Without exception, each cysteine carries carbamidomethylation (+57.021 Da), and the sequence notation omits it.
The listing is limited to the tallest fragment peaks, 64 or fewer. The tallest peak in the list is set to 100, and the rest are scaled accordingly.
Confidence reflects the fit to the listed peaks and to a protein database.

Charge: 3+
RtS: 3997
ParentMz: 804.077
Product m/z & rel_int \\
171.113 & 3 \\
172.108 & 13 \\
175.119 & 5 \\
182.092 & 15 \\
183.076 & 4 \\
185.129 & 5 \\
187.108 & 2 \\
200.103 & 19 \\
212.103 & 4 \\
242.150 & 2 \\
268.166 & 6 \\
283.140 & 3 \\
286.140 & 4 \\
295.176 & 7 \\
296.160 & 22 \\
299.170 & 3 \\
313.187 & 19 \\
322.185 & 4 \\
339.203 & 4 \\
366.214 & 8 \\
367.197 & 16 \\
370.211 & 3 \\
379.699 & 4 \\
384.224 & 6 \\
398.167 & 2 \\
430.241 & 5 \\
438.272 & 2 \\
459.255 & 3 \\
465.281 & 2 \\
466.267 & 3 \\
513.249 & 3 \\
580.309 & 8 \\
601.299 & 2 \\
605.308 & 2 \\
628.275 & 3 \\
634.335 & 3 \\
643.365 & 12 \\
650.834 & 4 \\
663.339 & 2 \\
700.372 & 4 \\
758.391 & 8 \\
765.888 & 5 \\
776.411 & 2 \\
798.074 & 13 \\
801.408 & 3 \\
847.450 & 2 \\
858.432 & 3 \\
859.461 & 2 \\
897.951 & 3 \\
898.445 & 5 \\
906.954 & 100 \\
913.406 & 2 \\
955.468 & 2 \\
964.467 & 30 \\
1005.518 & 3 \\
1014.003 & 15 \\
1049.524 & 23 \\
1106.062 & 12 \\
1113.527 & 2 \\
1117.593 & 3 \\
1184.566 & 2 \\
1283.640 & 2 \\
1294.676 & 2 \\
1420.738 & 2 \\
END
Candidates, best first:
#1 QAIAVDPNAMVVATVGDDGRPSAR 99%
Mods: none
Calculated monoisotopic mass: 2409.2071 Da
Intensity explained: 89%
Protein: Pyridoxine/pyridoxamine 5'-phosphate oxidase (pdxH, Q1DCS1)
Peak annotations:
m/z 171.113: AV internal
m/z 172.108: a2
m/z 175.119: y1
m/z 182.092: b2-H2O
m/z 183.076: b2-NH3
m/z 185.129: AI internal
m/z 200.103: b2
m/z 212.103: PN internal
m/z 283.140: PNA internal
m/z 286.140: AVD internal
m/z 295.176: b3-H2O
m/z 296.160: b3-NH3
m/z 313.187: b3
m/z 322.185: y6++
m/z 366.214: b4-H2O
m/z 367.197: b4-NH3
m/z 379.699: y7++
m/z 384.224: b4
m/z 398.167: DPNA internal
m/z 430.241: y4
m/z 465.281: b5-H2O
m/z 466.267: b5-NH3
m/z 513.249: PNAMV internal
m/z 580.309: b6-H2O
m/z 601.299: y12++
m/z 643.365: y6
m/z 650.834: y13++
m/z 700.372: y14++
m/z 758.391: y7
m/z 765.888: y15++
m/z 798.074: parent-H2O+++
m/z 801.408: y16++
m/z 858.432: y17++
m/z 897.951: y18-H2O++
m/z 898.445: y18-NH3++
m/z 906.954: y18++
m/z 913.406: y9-NH3
m/z 955.468: y19-H2O++
m/z 964.467: y19++
m/z 1014.003: y20++
m/z 1049.524: y21++
m/z 1106.062: y22++
m/z 1113.527: y11-NH3
m/z 1184.566: y12-NH3
m/z 1283.640: y13-NH3

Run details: The sample was prepared from Myxococcus xanthus DK 1622. The sample: strain: DK1622 derivative. The peptides result from digestion with trypsin. What were the spectra measured on? Q Exactive.